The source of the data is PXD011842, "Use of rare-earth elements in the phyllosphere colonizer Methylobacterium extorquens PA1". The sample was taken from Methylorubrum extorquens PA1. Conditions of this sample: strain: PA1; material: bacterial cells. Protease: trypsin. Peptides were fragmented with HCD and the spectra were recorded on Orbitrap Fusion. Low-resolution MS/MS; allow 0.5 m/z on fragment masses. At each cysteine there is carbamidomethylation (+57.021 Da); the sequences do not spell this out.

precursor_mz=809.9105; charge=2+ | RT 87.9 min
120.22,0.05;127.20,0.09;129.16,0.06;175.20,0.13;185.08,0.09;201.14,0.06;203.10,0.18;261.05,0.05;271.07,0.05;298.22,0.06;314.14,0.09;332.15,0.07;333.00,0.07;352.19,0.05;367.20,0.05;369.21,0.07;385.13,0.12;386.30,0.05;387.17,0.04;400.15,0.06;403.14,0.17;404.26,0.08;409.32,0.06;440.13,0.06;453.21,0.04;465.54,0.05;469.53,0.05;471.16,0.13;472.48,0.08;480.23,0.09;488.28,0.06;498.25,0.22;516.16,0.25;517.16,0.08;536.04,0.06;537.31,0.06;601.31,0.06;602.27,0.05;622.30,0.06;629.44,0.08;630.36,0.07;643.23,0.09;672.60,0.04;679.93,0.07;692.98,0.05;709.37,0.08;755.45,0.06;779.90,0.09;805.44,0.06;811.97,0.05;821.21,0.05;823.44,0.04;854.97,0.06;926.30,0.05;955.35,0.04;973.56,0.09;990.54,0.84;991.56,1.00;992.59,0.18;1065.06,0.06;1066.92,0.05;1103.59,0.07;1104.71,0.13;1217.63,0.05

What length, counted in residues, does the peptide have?
15 residues in total.

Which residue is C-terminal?
Arginine (R).

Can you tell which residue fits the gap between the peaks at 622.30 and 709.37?
Gap 87.07: serine (S), residue mass 87.03.

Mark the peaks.
175.20,y1
185.08,b2-H2O
203.10,b2
314.14,b3-H2O
332.15,b3
385.13,b4-H2O
403.14,b4
488.28,a5
498.25,b5-H2O
516.16,b5
517.16,b5 13C
601.31,a6
622.30,y5
629.44,b6
709.37,y6
805.44,y7-NH3
973.56,y9-NH3
990.54,y9
1103.59,y10

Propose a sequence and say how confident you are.
  AMEALLPALSMGMQR [99%]

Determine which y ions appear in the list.
y1, y5, y6, y9 and y10.